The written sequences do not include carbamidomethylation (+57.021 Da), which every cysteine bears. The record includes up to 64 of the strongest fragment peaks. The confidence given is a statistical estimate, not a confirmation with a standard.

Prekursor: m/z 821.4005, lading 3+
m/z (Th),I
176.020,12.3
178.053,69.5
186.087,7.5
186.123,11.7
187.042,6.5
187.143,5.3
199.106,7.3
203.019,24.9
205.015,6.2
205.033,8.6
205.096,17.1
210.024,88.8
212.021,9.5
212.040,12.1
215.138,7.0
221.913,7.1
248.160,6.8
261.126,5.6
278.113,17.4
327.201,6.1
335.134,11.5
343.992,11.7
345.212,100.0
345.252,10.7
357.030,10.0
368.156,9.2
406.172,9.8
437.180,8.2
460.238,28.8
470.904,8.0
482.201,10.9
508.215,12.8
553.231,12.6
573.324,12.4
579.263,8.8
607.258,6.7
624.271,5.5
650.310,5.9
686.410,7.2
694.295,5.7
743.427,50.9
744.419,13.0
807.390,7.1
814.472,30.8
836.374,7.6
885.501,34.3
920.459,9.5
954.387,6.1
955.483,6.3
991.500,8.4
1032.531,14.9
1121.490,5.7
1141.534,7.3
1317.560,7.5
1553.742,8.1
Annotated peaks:
y3	345.212
y7	743.427
y9	885.501
y8	814.472
y4	460.238
YN internal	278.113
b2	205.096
y10	1032.531
b5	553.231
y5	573.324
GK internal	186.123
GYN internal	335.134
b4	482.201
GYNA internal	406.172
b3	368.156
NA internal	186.087
b12	1317.560
PT internal	199.106
y6	686.410
y2	248.160
b6-NH3	607.258
y18++	955.483
y3-H2O	327.201
LM[Oxidation] internal	261.126
b6	624.271
Assignment: FGYNAATGKYEDLM[Oxidation]AAGIIDPTK [99%]
Formula: C110H168N26O36S
Monoisotopic mass: 2461.1835 Da
Precursor error: -1.6 ppm
Share of listed intensity explained: 52%
Bond coverage: 15 of 22
Residues the ladder does not order: F1-G2, T7-D12, T22-K23

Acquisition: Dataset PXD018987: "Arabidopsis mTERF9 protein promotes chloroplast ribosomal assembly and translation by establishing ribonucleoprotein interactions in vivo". The sample derives from Arabidopsis thaliana. Enzyme: trypsin. These spectra were measured on Q Exactive.